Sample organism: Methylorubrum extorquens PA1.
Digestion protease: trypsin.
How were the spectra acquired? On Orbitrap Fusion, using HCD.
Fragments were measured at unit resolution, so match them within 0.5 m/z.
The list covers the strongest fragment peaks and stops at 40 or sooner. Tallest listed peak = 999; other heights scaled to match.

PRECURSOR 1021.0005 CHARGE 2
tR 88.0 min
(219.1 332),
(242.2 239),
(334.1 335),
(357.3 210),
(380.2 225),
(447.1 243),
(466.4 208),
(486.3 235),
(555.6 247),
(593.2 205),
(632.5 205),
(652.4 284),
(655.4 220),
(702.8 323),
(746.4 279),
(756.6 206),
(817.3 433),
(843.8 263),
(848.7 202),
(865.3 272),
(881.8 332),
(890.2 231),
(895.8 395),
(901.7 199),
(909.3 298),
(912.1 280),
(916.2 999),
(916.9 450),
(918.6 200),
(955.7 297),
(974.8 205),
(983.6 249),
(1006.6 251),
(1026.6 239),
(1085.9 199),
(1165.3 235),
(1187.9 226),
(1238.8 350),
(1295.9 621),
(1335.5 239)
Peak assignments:
219.1: b2
242.2: y2-H2O
334.1: b3
447.1: b4
486.3: b5-H2O
652.4: y6
746.4: b7
912.1: y18++
955.7: y9
1238.8: y12
1295.9: y13
Top candidate: M(ox)ADIGELGPGEVGFFTGSIK (90%)
Mods: oxidation on M1
Formula: C91H141N21O30S
Cleavages seen: 7 of 19
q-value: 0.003
Source protein: Elongation factor 4 (lepA, B7KR78)
Position in protein: 249-268
Protein's organism: Methylorubrum extorquens
Order not shown by the fragments: M1-A2, G5-L7, P9-E11, V12-F14, F15-K20